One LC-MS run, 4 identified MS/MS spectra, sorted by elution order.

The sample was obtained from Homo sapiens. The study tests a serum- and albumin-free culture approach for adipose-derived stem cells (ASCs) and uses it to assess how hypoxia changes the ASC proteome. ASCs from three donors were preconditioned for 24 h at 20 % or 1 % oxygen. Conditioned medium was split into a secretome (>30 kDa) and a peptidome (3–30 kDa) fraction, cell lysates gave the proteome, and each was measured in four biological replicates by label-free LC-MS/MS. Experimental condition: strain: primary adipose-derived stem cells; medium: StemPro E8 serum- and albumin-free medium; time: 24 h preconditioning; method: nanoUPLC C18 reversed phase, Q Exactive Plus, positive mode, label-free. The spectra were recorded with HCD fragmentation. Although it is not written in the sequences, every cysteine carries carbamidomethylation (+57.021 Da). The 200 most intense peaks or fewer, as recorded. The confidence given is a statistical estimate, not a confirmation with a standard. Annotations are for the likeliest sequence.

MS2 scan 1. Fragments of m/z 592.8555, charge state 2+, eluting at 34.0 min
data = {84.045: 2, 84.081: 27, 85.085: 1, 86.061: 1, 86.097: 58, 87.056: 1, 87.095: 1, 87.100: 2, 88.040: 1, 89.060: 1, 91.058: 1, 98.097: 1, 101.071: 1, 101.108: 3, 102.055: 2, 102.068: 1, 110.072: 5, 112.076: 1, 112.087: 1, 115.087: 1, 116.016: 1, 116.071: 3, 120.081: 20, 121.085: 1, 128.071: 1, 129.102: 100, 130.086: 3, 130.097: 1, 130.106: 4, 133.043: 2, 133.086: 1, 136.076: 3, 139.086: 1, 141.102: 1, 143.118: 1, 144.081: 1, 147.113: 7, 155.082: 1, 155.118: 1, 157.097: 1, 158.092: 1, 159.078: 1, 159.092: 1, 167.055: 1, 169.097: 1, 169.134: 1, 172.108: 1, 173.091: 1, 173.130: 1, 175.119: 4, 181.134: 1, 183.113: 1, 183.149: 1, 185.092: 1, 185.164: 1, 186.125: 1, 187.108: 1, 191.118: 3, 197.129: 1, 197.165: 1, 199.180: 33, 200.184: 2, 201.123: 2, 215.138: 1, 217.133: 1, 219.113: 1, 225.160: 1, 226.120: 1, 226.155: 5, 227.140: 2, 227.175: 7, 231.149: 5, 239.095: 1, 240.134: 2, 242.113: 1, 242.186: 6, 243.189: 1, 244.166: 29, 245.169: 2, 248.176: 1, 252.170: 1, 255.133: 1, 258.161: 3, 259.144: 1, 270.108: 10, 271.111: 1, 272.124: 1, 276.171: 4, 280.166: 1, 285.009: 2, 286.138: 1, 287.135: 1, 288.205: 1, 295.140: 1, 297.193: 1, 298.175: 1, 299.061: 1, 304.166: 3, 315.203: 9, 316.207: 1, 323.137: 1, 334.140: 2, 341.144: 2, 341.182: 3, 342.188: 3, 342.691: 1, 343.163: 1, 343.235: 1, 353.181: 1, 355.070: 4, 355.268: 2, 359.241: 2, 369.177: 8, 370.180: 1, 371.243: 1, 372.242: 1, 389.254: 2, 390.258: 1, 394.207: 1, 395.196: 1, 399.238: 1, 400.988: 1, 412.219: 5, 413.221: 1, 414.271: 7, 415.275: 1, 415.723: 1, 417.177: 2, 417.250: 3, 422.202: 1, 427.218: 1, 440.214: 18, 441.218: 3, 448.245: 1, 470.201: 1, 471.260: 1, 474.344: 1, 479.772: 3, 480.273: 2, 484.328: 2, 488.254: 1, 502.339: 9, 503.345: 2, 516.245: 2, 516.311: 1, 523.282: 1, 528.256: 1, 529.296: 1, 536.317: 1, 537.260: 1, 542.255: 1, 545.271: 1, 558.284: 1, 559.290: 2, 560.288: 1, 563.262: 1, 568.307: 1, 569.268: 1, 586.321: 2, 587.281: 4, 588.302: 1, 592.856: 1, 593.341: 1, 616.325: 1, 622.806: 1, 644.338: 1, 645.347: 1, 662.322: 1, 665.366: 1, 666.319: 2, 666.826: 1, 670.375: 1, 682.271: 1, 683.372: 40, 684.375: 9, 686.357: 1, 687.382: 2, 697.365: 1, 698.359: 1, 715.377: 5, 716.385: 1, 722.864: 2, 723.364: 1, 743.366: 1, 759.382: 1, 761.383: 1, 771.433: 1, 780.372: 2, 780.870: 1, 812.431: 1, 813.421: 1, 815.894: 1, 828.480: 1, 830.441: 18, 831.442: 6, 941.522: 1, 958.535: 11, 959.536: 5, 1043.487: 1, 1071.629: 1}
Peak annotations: 147.11 -> y1 +K, 244.17 -> y2 +P, 315.20 -> y3 +A, 414.27 -> y4 +V, 529.30 -> y5 +D, 586.32 -> y6 +G, 683.37 -> y7 +P, 830.44 -> y8 +F, 415.72 -> y8^2, 958.54 -> y9 +K, 479.77 -> y9^2, 1071.63 -> y10 +I, 536.32 -> y10^2, 227.18 -> b2 +II, 355.27 -> b3 +K, 502.34 -> b4 +F, 771.43 -> b7 +PGD, 129.10 -> y1-18, 130.09 -> y1-17, 226.16 -> y2-18, 227.14 -> y2-17, 297.19 -> y3-18, 298.18 -> y3-17, 568.31 -> y6-18, 665.37 -> y7-18, 812.43 -> y8-18, 813.42 -> y8-17, 471.26 -> y9-17^2, 484.33 -> b4-18, 199.18 -> a2, 474.34 -> a4, 592.86 -> parent^2, 141.10 -> internal AP-28, 155.08 -> internal PG, 169.10 -> internal AP, 242.19 -> internal IK, 248.18 -> internal KF-28, 270.11 -> internal PGD, 272.12 -> internal GDV, 276.17 -> internal KF, 286.14 -> internal DVA, 343.16 -> internal GDVA, 369.18 -> internal PGDV, 389.25 -> internal IKF, 417.18 -> internal FPGD, 440.21 -> internal PGDVA, 84.08 -> immonium K-17, 86.10 -> immonium L/I, 88.04 -> immonium D, 101.11 -> immonium K, 120.08 -> immonium F, 85.09 -> immonium K-17 M+1, 87.10 -> immonium L/I M+1, 121.09 -> immonium F M+1, 130.11 -> y1-18 M+1, 200.18 -> a2 M+1, 243.19 -> internal IK M+1, 245.17 -> y2 M+1, 271.11 -> internal PGD M+1, 316.21 -> y3 M+1, 370.18 -> internal PGDV M+1, 390.26 -> internal IKF M+1, 415.28 -> y4 M+1, 441.22 -> internal PGDVA M+1, 480.27 -> y9^2 M+1, 503.35 -> b4 M+1, 684.38 -> y7 M+1, 831.44 -> y8 M+1, 959.54 -> y9 M+1
Candidate sequences: {"IIKFPGDVAPK": 0.99}
PTMs: none | Error: -0.0 ppm | Taxon: Homo sapiens | Observed mass: 1183.696 Da

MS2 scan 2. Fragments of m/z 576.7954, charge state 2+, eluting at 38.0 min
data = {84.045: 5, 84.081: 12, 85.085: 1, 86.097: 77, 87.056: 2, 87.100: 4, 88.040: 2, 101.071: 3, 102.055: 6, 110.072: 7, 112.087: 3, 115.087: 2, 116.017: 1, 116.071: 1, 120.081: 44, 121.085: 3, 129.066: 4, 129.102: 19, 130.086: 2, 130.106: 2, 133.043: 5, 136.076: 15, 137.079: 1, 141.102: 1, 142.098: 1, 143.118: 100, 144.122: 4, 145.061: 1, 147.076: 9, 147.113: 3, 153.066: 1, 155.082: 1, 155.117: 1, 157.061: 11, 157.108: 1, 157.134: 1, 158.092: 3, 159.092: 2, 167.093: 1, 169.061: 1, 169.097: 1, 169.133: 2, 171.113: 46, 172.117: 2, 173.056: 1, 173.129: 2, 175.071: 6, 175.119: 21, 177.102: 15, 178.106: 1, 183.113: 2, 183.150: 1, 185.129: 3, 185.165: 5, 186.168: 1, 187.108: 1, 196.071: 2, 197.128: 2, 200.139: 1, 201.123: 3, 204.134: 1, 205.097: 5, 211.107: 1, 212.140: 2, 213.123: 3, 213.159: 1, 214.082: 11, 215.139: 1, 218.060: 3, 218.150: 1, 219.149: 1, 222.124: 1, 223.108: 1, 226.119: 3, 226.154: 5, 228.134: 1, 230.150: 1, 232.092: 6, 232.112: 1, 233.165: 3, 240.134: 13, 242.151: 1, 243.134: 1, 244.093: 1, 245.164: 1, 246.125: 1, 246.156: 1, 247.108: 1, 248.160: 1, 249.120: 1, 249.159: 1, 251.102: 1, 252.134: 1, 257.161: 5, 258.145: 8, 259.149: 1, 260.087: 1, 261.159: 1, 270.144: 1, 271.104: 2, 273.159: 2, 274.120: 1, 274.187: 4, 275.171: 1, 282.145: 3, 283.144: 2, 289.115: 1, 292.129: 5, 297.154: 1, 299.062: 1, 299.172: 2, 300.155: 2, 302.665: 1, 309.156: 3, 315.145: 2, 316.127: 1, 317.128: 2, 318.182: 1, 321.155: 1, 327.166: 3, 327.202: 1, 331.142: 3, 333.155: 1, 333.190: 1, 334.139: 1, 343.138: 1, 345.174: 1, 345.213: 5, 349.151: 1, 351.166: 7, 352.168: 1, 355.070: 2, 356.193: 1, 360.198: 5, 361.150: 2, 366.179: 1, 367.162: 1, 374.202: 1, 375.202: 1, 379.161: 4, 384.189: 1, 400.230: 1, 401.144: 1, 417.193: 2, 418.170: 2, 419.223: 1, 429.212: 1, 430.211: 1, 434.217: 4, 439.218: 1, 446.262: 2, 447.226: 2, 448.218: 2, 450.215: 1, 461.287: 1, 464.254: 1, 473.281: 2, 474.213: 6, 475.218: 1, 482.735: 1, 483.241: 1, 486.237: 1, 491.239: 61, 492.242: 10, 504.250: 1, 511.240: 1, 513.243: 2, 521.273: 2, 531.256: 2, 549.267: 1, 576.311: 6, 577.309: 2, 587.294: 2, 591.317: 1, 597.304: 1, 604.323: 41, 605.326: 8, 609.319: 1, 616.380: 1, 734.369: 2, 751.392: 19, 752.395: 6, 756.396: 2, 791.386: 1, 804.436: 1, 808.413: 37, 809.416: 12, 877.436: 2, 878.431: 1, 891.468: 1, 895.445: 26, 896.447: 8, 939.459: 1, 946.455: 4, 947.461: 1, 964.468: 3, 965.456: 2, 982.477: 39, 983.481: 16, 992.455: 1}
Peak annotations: 175.12 -> y1 +R, 274.19 -> y2 +V, 434.22 -> y3 +C, 491.24 -> y4 +G, 604.32 -> y5 +I, 302.67 -> y5^2, 751.39 -> y6 +F, 808.41 -> y7 +G, 895.45 -> y8 +S, 982.48 -> y9 +S, 171.11 -> b2 +GL, 258.15 -> b3 +S, 345.17 -> b4 +S, 549.27 -> b6 +GF, 157.11 -> y1-18, 158.09 -> y1-17, 257.16 -> y2-17, 417.19 -> y3-17, 474.21 -> y4-17, 587.29 -> y5-17, 734.37 -> y6-17, 791.39 -> y7-17, 877.44 -> y8-18, 439.22 -> y8-18^2, 964.47 -> y9-18, 965.46 -> y9-17, 482.74 -> y9-18^2, 240.13 -> b3-18, 327.17 -> b4-18, 384.19 -> b5-18, 531.26 -> b6-18, 143.12 -> a2, 230.15 -> a3, 521.27 -> a6, 145.06 -> internal SG, 147.08 -> internal SS-28, 157.06 -> internal SS-18, 173.13 -> internal LS-28, 175.07 -> internal SS, 177.10 -> internal GF-28, 183.11 -> internal LS-18, 201.12 -> internal LS, 205.10 -> internal GF, 214.08 -> internal SSG-18, 218.06 -> internal GC, 232.09 -> internal SSG, 233.17 -> internal FI-28, 261.16 -> internal FI, 274.12 -> internal SGF-18, 292.13 -> internal SGF, 317.13 -> internal GCV, 318.18 -> internal GFI, 331.14 -> internal IGC, 375.20 -> internal GFIG, 379.16 -> internal SSGF, 430.21 -> internal IGCV, 86.10 -> immonium L/I, 112.09 -> immonium R-17, 120.08 -> immonium F, 133.04 -> immonium C(cam), 87.10 -> immonium L/I M+1, 121.09 -> immonium F M+1, 144.12 -> a2 M+1, 172.12 -> b2 M+1, 178.11 -> internal GF-28 M+1, 259.15 -> b3 M+1, 475.22 -> y4-17 M+1, 483.24 -> y9-18^2 M+1, 492.24 -> y4 M+1, 605.33 -> y5 M+1, 752.40 -> y6 M+1, 809.42 -> y7 M+1, 896.45 -> y8 M+1, 983.48 -> y9 M+1
Candidate sequences: {"GLSSGFIGCVR": 0.99}
PTMs: only the fixed ones | Error: +0.4 ppm | Taxon: Homo sapiens | Observed mass: 1151.576 Da

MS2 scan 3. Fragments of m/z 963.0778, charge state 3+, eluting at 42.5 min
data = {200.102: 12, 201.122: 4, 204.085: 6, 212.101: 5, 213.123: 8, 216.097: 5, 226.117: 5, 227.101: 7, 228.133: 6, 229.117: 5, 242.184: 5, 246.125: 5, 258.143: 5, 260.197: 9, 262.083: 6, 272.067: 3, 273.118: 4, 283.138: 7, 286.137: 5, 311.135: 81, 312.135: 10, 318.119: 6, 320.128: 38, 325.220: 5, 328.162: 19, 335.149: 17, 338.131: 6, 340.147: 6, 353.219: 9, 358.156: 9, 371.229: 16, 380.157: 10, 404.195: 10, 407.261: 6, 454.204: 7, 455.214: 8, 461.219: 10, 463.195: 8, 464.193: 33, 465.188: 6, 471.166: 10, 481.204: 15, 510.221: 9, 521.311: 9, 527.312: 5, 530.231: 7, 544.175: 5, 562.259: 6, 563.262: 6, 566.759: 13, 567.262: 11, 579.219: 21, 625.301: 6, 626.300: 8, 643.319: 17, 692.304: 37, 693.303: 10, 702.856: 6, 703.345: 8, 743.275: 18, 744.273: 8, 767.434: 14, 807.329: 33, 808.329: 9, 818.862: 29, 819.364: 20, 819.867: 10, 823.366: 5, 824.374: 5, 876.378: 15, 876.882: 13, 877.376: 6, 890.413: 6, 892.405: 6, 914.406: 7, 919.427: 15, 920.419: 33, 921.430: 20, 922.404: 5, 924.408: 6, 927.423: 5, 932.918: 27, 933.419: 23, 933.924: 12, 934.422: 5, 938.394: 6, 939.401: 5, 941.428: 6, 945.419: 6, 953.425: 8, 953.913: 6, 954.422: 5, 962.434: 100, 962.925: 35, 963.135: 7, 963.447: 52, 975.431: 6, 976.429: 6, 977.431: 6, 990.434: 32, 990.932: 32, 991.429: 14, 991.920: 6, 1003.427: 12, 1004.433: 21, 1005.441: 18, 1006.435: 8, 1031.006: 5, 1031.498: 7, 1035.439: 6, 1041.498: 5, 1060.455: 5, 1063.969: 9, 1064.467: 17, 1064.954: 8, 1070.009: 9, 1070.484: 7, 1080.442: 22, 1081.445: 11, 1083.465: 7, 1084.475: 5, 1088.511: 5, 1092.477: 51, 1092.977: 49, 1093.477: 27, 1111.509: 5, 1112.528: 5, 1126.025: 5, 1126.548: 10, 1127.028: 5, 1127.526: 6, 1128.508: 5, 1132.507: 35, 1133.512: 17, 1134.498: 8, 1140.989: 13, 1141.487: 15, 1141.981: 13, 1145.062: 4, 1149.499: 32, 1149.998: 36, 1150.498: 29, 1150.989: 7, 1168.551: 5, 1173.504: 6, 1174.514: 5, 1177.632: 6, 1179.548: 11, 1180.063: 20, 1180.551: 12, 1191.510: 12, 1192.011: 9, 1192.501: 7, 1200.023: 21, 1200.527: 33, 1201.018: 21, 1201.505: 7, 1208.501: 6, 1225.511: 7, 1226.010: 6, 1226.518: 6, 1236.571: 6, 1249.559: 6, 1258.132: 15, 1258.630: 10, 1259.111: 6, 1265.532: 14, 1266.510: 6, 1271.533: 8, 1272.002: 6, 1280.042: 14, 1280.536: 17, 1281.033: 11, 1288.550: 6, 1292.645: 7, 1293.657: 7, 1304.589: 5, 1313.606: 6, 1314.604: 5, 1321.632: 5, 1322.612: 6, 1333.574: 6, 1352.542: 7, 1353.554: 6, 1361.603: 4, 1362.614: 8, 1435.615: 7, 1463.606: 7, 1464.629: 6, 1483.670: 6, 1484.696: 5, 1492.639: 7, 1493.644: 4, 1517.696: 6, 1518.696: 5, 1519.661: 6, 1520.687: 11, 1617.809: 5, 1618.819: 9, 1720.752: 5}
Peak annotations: 335.15 -> y2 +CR, 464.19 -> y3 +E, 579.22 -> y4 +D, 692.30 -> y5 +I, 807.33 -> y6 +D, 920.42 -> y7 +L, 1080.44 -> y8 +C, 1208.50 -> y9 +Q, 1265.53 -> y10 +G, 1352.54 -> y11 +S, 818.86 -> y13^2 +RQ, 876.38 -> y14^2 +D, 932.92 -> y15^2 +L, 990.43 -> y16^2 +D, 1063.97 -> y17^2 +F, 1092.48 -> y18^2 +G, 1149.50 -> y19^2 +N, 1200.02 -> y20^2 +T, 1280.04 -> y21^2 +C, 200.10 -> b2 +QA, 328.16 -> b3 +Q, 318.12 -> y2-17, 1463.61 -> y12-17, 924.41 -> y15-17^2, 1083.47 -> y18-18^2, 1140.99 -> y19-17^2, 1191.51 -> y20-17^2, 1271.53 -> y21-17^2, 311.14 -> b3-17, 471.17 -> b4-17, 743.28 -> b7-17, 201.12 -> internal DL-28, 216.10 -> internal TN, 229.12 -> internal DL, 273.12 -> internal TNG, 693.30 -> y5 M+1, 744.27 -> b7-17 M+1, 808.33 -> y6 M+1, 819.36 -> y13^2 M+1, 819.87 -> y13^2 M+2, 876.88 -> y14^2 M+1, 877.38 -> y14^2 M+2, 921.43 -> y7 M+1, 933.42 -> y15^2 M+1, 933.92 -> y15^2 M+2, 934.42 -> y15^2 M+3, 990.93 -> y16^2 M+1, 991.43 -> y16^2 M+2, 1064.47 -> y17^2 M+1, 1081.45 -> y8 M+1, 1092.98 -> y18^2 M+1, 1093.48 -> y18^2 M+2, 1141.49 -> y19-17^2 M+1, 1141.98 -> y19-17^2 M+2, 1150.00 -> y19^2 M+1, 1150.50 -> y19^2 M+2, 1192.01 -> y20-17^2 M+1, 1200.53 -> y20^2 M+1, 1201.02 -> y20^2 M+2, 1280.54 -> y21^2 M+1, 1281.03 -> y21^2 M+2, 1353.55 -> y11 M+1
Candidate sequences: {"QAQCTNGFDLDRQSGQCLDIDECR as its M+1 isotope": 0.90}
PTMs: only the fixed ones | Taxon: Homo sapiens | Observed mass: 2886.212 Da (M+1 peak)

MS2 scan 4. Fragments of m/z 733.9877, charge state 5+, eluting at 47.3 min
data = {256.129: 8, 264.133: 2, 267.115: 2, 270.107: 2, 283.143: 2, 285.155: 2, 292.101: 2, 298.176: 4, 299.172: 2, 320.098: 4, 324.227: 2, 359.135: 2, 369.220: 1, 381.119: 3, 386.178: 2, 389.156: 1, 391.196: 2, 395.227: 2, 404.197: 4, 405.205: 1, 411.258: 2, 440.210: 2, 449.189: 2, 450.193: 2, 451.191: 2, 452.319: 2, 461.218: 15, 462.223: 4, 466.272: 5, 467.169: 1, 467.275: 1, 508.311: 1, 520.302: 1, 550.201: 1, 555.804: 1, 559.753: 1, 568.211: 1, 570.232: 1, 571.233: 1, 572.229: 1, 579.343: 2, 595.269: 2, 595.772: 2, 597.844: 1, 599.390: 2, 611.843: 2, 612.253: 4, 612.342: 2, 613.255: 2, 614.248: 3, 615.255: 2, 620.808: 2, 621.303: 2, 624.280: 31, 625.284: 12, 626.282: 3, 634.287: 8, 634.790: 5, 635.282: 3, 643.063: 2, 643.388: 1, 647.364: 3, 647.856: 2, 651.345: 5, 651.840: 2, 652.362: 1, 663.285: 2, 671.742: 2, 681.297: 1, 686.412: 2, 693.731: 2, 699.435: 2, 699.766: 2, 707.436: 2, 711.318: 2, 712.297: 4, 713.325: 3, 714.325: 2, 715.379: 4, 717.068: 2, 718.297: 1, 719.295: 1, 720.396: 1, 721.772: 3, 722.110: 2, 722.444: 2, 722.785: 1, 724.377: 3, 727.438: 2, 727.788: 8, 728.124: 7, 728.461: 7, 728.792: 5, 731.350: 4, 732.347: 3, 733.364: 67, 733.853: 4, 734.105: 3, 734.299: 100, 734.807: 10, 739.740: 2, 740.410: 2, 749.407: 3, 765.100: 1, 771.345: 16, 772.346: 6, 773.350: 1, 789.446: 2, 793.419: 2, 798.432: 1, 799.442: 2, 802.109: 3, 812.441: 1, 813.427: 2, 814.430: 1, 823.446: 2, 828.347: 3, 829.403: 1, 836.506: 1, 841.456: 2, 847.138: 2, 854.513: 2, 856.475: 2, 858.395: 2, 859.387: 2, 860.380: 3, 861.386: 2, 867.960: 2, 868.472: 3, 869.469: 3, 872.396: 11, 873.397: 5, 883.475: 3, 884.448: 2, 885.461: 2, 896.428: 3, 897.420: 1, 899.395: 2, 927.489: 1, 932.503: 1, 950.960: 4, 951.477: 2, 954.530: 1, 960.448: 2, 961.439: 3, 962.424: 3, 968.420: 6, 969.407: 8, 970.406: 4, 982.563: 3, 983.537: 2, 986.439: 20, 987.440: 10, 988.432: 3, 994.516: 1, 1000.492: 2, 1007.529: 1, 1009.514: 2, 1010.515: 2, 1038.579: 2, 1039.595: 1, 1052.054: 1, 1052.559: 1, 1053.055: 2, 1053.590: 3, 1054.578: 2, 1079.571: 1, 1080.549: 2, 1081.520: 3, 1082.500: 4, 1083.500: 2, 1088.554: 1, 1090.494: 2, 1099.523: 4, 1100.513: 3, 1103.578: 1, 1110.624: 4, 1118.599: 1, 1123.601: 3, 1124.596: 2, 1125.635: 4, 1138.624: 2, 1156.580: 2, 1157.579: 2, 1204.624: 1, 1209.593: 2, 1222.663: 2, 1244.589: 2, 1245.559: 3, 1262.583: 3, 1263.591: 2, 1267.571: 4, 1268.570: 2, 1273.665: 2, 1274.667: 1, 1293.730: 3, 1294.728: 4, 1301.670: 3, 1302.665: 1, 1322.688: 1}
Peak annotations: 404.20 -> y3 +CPK, 461.22 -> y4 +G, 624.28 -> y5 +Y, 771.35 -> y6 +F, 386.18 -> y6^2, 872.40 -> y7 +T, 986.44 -> y8 +N, 1099.52 -> y9 +L, 1262.58 -> y10 +Y, 256.13 -> b3 +APS, 466.27 -> b5 +PI, 579.34 -> b6 +I, 707.44 -> b7 +K, 854.51 -> b8 +F, 1123.60 -> b11 +PGD, 1222.66 -> b12 +V, 611.84 -> b12^2, 1293.73 -> b13 +A, 647.36 -> b13^2, 867.96 -> b17^2, 968.42 -> y8-18, 969.41 -> y8-17, 1081.52 -> y9-18, 1082.50 -> y9-17, 1244.59 -> y10-18, 1245.56 -> y10-17, 836.51 -> b8-18, 270.11 -> internal PGD, 298.18 -> internal SPI, 299.17 -> internal AVQ, 324.23 -> internal PII, 381.12 -> internal YGC, 391.20 -> internal VQY, 395.23 -> internal PSPI, 411.26 -> internal SPII, 440.21 -> internal PGDVA, 508.31 -> internal PSPII, 599.39 -> internal PIIKF, 462.22 -> y4 M+1, 467.28 -> b5 M+1, 612.34 -> b12^2 M+1, 625.28 -> y5 M+1, 626.28 -> y5 M+2, 772.35 -> y6 M+1, 773.35 -> y6 M+2, 873.40 -> y7 M+1, 970.41 -> y8-17 M+1, 987.44 -> y8 M+1, 1083.50 -> y9-17 M+1, 1124.60 -> b11 M+1, 1263.59 -> y10 M+1, 1294.73 -> b13 M+1
Candidate sequences: {"APSPIIKFPGDVAPKTDKELAVQYLNTFYGCPK as its M+1 isotope": 0.90}
PTMs: only the fixed ones | Taxon: Homo sapiens | Observed mass: 3664.902 Da (M+1 peak)